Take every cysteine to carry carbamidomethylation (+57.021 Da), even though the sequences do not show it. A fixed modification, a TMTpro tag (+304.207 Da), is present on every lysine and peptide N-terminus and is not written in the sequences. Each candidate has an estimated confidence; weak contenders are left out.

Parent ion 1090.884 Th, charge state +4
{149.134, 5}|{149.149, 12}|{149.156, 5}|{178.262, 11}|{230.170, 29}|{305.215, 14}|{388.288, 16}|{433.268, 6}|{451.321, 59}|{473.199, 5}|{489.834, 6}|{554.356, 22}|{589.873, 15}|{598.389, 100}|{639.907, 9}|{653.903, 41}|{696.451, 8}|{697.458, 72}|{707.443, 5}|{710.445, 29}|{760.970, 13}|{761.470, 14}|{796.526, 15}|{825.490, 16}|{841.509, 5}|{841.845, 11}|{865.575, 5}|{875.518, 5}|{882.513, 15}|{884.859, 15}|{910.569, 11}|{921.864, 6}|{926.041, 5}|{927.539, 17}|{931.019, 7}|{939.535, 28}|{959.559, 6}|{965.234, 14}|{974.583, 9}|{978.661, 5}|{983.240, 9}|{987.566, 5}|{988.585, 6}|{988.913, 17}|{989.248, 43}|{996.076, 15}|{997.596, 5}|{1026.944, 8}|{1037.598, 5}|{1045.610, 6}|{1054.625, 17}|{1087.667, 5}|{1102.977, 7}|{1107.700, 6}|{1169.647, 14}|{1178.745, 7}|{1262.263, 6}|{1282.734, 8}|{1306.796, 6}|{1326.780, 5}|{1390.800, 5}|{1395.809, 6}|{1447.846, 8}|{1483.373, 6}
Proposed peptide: QKLEAQLTENNIVKEELALLDGSNVVFK as its M+1 isotope, unlikely
Observed mass: 4359.507 Da (M+1 peak)
What each peak is:
  305.215 whole tag
  451.321 y1
  489.834 b3(2+)
  554.356 b4(2+)
  589.873 b5(2+)
  598.389 y2
  653.903 b6(2+)
  697.458 y3
  710.445 b7(2+)
  760.970 b8(2+)
  761.470 b8(2+) 13C
  796.526 y4
  825.490 b9(2+)
  841.509 b14(3+)
  841.845 b14(3+) 13C
  865.575 b2
  882.513 b10(2+)
  910.569 y5
  927.539 b16(3+)
  931.019 b11-NH3(2+)
  939.535 b11(2+)
  965.234 b17(3+)
  978.661 b3
  987.566 b12-NH3(2+)
  988.913 b18(3+)
  989.248 b18(3+) 13C
  996.076 b12(2+)
  997.596 y6
  1037.598 y7-NH3
  1045.610 b13(2+)
  1054.625 y7
  1107.700 b4
  1169.647 y8
  1178.745 b5
  1282.734 y9
  1306.796 b6
  1390.800 b16(2+)
  1395.809 y10

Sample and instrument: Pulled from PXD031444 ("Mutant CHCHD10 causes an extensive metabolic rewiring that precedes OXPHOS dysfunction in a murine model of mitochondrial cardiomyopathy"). The sample derives from Mus musculus. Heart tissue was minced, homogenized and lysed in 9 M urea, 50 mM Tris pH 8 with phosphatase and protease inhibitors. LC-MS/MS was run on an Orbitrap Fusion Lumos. Conditions of this sample: material: heart. Digestion enzyme: trypsin. Run on Orbitrap Fusion Lumos, fragmented with HCD.